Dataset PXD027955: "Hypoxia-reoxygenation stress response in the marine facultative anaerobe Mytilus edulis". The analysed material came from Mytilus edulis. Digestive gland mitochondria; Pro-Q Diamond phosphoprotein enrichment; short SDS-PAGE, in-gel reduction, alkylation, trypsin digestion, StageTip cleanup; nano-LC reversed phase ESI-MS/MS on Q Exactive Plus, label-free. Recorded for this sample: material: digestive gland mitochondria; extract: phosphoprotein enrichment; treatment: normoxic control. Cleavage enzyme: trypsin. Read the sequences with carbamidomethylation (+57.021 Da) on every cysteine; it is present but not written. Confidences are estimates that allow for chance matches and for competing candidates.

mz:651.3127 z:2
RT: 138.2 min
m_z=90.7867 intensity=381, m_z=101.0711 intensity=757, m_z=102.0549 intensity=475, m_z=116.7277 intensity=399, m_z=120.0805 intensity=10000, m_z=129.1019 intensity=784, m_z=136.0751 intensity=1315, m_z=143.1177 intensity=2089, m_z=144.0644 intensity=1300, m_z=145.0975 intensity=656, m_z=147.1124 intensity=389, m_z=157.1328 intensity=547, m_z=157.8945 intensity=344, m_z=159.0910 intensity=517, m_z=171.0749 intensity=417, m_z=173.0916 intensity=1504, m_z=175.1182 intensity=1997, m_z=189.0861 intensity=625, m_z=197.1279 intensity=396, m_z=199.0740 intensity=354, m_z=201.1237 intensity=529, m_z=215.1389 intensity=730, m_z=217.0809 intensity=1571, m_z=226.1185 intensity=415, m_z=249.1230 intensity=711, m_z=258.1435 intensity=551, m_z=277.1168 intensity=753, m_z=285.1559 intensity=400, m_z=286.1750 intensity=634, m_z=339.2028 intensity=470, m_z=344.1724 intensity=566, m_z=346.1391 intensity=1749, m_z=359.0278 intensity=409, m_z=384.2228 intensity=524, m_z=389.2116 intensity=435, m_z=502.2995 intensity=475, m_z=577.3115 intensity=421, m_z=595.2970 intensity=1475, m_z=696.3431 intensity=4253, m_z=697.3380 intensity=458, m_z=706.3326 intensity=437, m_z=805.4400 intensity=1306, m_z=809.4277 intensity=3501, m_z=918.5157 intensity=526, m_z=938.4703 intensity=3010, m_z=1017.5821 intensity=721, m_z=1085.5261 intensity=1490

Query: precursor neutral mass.
1300.611 Da, i.e. (m/z − 1.00728) × 2.

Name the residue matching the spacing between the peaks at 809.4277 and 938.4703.
The interval measures 129.0426 and matches glutamate (E), residue mass 129.0426.

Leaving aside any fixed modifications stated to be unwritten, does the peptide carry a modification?
No, none.

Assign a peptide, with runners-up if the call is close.
* DTFELTSFWR - very high

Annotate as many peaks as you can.
m/z 120.0805: imm(F)
m/z 696.3431: y5+
m/z 809.4277: y6+
m/z 938.4703: y7+
m/z 175.1182: y1+
m/z 346.1391: b3-H2O+
m/z 217.0809: b2+
m/z 595.2970: y4+
m/z 277.1168: int. FE
m/z 215.1389: int. LT
m/z 249.1230: int. TF
m/z 189.0861: a2+
m/z 344.1724: y2-NH3+
m/z 159.0910: imm(W)
m/z 102.0549: imm(E)
m/z 197.1279: int. LT-H2O

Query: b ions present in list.
b2.

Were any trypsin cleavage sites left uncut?
Zero missed sites.